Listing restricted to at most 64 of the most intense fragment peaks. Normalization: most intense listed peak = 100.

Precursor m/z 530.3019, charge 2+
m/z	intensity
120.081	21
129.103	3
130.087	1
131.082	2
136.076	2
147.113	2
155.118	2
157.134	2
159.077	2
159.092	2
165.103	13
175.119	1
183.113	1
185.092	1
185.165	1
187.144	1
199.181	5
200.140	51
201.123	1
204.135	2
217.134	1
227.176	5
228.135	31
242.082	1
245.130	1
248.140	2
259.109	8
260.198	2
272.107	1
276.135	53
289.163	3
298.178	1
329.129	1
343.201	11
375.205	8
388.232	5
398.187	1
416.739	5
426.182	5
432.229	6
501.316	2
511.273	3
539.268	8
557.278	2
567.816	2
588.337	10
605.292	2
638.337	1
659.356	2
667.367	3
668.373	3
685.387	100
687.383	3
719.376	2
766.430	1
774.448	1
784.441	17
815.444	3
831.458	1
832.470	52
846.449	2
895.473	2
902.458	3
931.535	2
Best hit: QVLERLC[Propionamide]K - 0.45
Peak assignments: 147.11 y1 +K | 719.38 y5 | 832.47 y6 +L | 416.74 y6^2 | 931.54 y7 +V | 228.14 b2 +QV | 129.10 y1-18 | 130.09 y1-17 | 815.44 y6-17 | 895.47 b7-18 | 200.14 a2

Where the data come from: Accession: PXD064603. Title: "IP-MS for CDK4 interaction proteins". Sample: Homo sapiens. Experimental condition: strain: HEK-293T; material: cells; genotype: Flag empty vector; treatment: anti-Flag immunoprecipitation; time: 48 h after transfection; extract: Flag M2-agarose pull-down, SDS-PAGE. Cleavage enzyme: trypsin. Instrument used: Orbitrap Fusion Lumos. Fragmentation used: HCD.